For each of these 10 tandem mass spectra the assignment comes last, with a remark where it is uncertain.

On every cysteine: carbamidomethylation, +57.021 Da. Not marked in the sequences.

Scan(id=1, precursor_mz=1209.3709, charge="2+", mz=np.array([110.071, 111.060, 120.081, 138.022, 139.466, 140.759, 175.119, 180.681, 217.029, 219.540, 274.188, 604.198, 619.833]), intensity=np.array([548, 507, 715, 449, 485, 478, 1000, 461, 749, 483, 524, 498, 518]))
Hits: no confident match
Neutral mass: 2416.727 Da

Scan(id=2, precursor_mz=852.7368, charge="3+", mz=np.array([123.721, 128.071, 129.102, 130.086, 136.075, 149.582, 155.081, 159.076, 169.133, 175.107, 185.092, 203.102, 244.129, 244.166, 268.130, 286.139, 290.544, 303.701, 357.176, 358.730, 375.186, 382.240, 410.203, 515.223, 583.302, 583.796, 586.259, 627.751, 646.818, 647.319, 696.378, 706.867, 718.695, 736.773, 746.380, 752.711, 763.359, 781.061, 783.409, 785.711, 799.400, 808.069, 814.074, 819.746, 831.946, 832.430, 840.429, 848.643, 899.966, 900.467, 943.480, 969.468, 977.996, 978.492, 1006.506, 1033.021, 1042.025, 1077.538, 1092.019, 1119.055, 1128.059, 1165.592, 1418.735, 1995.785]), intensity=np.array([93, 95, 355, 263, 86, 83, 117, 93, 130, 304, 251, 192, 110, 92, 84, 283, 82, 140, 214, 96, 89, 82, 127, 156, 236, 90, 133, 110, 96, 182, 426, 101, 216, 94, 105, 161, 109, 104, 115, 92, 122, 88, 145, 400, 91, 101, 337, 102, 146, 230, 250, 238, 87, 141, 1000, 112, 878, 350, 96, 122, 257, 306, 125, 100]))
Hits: unidentified
Neutral mass: 2555.189 Da

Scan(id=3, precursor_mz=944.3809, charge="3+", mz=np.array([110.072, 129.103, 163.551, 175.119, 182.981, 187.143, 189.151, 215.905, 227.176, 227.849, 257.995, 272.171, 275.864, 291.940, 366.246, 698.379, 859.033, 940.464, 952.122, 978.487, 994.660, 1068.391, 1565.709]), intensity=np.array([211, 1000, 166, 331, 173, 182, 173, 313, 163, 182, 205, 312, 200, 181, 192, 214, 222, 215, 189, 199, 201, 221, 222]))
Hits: none found
Neutral mass: 2830.121 Da

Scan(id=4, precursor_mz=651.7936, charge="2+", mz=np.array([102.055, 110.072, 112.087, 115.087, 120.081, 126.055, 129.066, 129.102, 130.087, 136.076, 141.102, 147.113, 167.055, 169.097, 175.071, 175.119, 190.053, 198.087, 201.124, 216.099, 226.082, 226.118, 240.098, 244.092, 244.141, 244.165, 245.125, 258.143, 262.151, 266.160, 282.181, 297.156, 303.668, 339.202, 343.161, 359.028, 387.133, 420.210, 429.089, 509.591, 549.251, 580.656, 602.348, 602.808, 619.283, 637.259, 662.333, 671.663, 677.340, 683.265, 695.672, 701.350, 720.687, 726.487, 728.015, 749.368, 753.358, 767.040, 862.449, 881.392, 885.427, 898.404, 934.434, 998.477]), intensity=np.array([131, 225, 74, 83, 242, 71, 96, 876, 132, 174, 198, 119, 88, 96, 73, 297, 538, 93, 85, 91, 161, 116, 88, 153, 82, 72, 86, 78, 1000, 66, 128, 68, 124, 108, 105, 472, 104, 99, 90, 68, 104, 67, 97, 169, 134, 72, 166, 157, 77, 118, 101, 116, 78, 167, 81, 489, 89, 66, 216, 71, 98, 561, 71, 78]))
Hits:
* SSS(ph)VLSLEGSEK, 80%
* S(ph)SSVLSLEGSEK, 10%
* SS(ph)SVLSLEGSEK, 5%
Positional isomers that this scan does not fully resolve.
Neutral mass: 1301.573 Da
Explained peaks, taking the likeliest candidate: 102.055 imm(E), 129.102 y1-18, 130.087 y1-17, 147.113 y1, 175.071 b2, 244.092 b3-98, 258.143 y2-18, 343.161 b4-98, 420.210 y4, 549.251 y5, 602.808 precursor-98^2, 662.333 y6, 749.368 y7, 862.449 y8

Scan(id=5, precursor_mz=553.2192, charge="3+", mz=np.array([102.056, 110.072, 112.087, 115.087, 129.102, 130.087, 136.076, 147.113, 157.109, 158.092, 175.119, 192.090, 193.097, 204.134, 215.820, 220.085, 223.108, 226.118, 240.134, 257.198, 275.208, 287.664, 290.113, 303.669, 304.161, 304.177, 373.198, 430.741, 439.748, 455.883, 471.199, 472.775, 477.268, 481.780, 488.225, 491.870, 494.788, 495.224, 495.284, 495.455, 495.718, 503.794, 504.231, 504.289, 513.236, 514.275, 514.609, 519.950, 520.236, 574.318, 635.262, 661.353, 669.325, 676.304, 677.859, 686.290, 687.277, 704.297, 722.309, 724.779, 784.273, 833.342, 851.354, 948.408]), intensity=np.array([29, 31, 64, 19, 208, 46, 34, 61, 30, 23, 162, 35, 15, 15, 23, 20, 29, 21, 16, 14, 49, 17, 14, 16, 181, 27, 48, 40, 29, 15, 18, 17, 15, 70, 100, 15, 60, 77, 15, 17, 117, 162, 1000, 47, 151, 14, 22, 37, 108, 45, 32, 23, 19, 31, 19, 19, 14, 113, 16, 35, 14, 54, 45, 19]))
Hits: not identified
Neutral mass: 1656.636 Da

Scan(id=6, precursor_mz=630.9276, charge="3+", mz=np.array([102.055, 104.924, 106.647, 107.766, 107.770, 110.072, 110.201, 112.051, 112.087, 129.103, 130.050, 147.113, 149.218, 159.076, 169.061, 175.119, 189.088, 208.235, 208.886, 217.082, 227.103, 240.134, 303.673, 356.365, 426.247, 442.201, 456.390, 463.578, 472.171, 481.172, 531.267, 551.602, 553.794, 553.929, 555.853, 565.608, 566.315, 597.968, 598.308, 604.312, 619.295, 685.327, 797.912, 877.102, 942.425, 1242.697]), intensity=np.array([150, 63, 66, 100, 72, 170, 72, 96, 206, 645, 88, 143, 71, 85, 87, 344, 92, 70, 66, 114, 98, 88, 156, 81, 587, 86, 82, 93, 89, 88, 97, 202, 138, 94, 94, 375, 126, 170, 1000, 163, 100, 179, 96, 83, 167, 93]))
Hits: unknown
Neutral mass: 1889.761 Da

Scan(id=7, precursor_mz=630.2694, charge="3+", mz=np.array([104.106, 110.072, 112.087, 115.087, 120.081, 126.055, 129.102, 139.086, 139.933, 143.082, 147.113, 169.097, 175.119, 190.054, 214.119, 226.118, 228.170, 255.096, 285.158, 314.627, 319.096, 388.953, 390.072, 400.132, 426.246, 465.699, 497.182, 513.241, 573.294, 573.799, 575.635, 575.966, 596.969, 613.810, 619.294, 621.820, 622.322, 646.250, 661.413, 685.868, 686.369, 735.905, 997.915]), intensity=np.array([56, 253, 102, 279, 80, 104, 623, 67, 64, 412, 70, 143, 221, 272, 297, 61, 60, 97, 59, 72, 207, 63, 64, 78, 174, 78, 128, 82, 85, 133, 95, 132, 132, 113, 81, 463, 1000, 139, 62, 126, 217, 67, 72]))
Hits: unassigned
Neutral mass: 1887.786 Da

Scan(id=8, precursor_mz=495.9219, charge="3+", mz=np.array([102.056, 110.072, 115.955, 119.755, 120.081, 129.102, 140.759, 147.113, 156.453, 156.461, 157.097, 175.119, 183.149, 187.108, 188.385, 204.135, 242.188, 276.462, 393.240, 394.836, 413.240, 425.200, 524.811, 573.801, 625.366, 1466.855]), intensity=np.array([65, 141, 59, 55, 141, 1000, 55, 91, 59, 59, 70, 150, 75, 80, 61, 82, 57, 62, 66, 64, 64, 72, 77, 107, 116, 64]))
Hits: none found
Neutral mass: 1484.744 Da

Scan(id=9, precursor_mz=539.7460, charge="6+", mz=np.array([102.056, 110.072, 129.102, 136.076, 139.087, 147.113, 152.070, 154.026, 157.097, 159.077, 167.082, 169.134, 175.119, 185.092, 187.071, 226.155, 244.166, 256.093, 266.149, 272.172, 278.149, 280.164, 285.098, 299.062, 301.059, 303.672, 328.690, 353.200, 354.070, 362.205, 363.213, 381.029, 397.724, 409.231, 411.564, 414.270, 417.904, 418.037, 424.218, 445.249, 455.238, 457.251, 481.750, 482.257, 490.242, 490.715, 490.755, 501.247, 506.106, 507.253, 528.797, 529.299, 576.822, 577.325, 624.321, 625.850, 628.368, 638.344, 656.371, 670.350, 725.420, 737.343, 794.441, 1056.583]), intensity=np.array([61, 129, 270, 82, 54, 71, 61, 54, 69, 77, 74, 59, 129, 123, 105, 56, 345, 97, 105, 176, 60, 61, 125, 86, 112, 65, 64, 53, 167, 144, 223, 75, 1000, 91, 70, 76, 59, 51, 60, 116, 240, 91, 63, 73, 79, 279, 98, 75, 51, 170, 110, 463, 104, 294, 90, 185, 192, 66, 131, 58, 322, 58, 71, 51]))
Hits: unknown
Neutral mass: 3232.432 Da

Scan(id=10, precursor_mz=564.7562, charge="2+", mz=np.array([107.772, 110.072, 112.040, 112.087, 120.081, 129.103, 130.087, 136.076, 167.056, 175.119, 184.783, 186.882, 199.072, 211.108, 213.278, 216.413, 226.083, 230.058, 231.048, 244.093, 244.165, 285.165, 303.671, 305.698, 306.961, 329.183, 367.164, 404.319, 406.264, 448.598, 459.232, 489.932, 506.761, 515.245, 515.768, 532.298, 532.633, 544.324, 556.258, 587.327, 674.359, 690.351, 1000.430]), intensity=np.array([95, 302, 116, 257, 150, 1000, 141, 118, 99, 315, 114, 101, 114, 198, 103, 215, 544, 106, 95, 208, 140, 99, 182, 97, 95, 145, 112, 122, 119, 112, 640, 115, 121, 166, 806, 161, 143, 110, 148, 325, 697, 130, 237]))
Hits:
* (ac)-SNLSKGT(ph)GSR, 55%
* (ac)-SNLSKGTGS(ph)R, 45%
Positional isomers that this scan does not fully resolve.
Neutral mass: 1127.498 Da
Explained peaks, taking the likeliest candidate: 112.087 imm(R-17), 175.119 y1, 226.083 b2-18, 244.093 b2, 329.183 a3, 459.232 y5-98, 515.768 precursor-98^2, 556.258 precursor-17^2, 587.327 y6-98, 674.359 y7-98

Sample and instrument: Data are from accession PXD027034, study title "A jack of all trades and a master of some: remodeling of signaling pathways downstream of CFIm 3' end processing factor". Sample: Homo sapiens. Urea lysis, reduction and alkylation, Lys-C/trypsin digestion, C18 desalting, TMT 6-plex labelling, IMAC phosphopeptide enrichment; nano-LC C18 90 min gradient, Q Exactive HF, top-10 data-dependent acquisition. The instrument in this experiment was Q Exactive HF.